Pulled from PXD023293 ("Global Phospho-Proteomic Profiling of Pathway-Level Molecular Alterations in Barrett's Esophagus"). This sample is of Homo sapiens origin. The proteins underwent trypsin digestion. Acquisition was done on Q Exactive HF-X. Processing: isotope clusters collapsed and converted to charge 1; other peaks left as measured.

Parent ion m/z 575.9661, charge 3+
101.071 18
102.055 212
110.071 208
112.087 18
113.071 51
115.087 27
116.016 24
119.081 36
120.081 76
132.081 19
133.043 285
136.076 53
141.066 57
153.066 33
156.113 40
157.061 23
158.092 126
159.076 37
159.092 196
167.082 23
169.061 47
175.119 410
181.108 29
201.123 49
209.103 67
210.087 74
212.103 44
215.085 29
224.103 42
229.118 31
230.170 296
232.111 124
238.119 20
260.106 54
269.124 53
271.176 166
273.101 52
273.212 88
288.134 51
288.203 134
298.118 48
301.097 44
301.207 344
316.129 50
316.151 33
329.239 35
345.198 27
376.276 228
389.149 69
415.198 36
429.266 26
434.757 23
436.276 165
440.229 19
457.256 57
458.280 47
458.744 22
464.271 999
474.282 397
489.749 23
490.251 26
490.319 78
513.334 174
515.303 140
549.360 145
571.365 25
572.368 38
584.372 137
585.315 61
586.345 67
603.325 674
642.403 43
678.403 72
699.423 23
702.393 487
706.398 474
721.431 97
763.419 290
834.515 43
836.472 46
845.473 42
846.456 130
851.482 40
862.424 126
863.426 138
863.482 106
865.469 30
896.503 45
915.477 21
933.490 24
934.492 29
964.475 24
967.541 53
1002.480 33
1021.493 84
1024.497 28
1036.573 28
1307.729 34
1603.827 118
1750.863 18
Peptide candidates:
#1 (tmt)-AYLEGTC(cam)VEWLR [99%]
Elemental formula: C75[13C]4H121N18[15N]O22S; Monoisotopic mass: 1724.8759 Da; Mass error: +0.3 ppm; Intensity explained: 69%; Protein match: HLA class I histocompatibility antigen, C alpha chain (HLA-C, P10321); Position in protein: 182-193; Organism: Homo sapiens; Residues whose order the peaks leave open: L3-E4
What each peak is: y1 = 175.119; y2 = 288.203; y3 = 474.282; y4 = 603.325; y5 = 702.393; y6 = 862.424; b1 = 301.207; b2 = 464.271; b4 = 706.398; b5 = 763.419; b7 = 1024.497; y1-NH3 = 158.092; y2-NH3 = 271.176; y3-NH3 = 457.256; y4-H2O = 585.315; y8-H2O = 1002.480; b6-H2O = 846.456; a1 = 273.212; a2 = 436.276; a3 = 549.360; a4 = 678.403; int GT-H2O = 141.066; int GT = 159.076; int VE-CO = 201.123; int VE = 229.118; int C(cam)V-CO = 232.111; int C(cam)V = 260.106; int EW-CO = 288.134; int EW-H2O = 298.118; int EW = 316.129; int C(cam)VE = 389.149; int VEW = 415.198; immonium E = 102.055; immonium R-NH3 = 112.087; immonium C(cam) = 133.043; immonium Y = 136.076; immonium W = 159.092; intact tag = 230.170; y6 iso1 = 863.426